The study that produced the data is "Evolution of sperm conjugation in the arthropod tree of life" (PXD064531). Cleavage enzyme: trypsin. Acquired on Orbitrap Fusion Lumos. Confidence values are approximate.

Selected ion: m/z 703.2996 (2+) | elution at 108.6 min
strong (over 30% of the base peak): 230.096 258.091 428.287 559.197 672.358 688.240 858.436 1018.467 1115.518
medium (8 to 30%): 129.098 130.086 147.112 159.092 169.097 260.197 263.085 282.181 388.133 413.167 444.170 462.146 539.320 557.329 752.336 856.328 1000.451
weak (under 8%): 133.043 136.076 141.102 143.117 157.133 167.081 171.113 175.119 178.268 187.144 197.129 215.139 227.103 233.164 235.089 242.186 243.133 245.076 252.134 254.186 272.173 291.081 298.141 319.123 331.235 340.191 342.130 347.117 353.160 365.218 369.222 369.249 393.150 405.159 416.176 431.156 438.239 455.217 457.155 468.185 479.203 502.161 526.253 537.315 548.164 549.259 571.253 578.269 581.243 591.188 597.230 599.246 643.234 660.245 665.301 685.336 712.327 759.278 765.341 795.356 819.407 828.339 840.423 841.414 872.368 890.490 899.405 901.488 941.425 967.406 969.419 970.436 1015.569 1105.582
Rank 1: C(pyrocam)FPC(cam)WDEPAIK, more likely than not
Identified fragments:
147.112 y1
260.197 y2
331.235 y3
428.287 y4
557.329 y5
672.358 y6
858.436 y7
1018.467 y8
1115.518 y9
291.081 b2
388.133 b3
548.164 b4
130.086 y1-17
242.186 y2-18
539.320 y5-18
840.423 y7-18
841.414 y7-17
1000.451 y8-18
549.259 y9-18(2+)
263.085 a2
141.102 int(PA-28)
169.097 int(PA)
227.103 int(EP)
230.096 int(PC(cam)-28)
245.076 int(DE)
258.091 int(PC(cam))
282.181 int(PAI)
298.141 int(EPA)
319.123 int(C(cam)W-28)
342.130 int(DEP)
347.117 int(C(cam)W)
405.159 int(FPC(cam))
413.167 int(DEPA)
431.156 int(WDE)
444.170 int(PC(cam)W)
462.146 int(C(cam)WD)
559.197 int(PC(cam)WD)
591.188 int(C(cam)WDE)
688.240 int(PC(cam)WDE)
133.043 Imm-C(cam)
159.092 Imm-W